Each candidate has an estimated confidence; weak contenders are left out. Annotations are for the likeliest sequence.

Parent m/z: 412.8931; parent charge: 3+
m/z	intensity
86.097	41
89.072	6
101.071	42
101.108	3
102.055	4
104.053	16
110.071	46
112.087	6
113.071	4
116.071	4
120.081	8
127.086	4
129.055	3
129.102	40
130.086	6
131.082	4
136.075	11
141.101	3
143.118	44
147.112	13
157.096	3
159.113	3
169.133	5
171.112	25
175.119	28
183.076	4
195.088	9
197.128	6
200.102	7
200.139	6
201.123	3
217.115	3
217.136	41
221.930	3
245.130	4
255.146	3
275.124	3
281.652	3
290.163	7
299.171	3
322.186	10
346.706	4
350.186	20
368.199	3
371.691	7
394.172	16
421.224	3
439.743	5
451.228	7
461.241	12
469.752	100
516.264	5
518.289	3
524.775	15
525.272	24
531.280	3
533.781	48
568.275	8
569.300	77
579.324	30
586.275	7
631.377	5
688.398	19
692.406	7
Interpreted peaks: {"469.752": "y9^2+", "569.300": "y11^2+", "533.781": "y10^2+", "143.118": "a2", "101.071": "immonium Q", "175.119": "y1", "171.112": "b2", "525.272": "y10-NH3^2+", "461.241": "y9-NH3^2+", "200.102": "internal AQ", "586.275": "y6", "371.691": "y7^2+", "197.128": "internal PV", "112.087": "immonium R-NH3", "169.133": "internal PV-CO", "255.146": "y2-NH3", "299.171": "b3", "421.224": "y8^2+"}
Best candidate: VAQPVRGCGPPR (almost certain)
Explained intensity: 49%; Bonds covered: 7 of 11; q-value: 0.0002; Protein: Thyroid receptor-interacting protein 6 (TRIP6, Q15654); Location: 174-185; Organism: Homo sapiens; Precursor neutral mass: 1235.657 Da; Residues the ladder does not order: G7-P11

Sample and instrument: The sample analysed here came from Homo sapiens. Sample details: strain: HEK293; material: cell lysate; extract: GFP-Trap affinity pull-down. The digest was prepared with trypsin. Spectra from Q Exactive HF-X, fragmentation method HCD.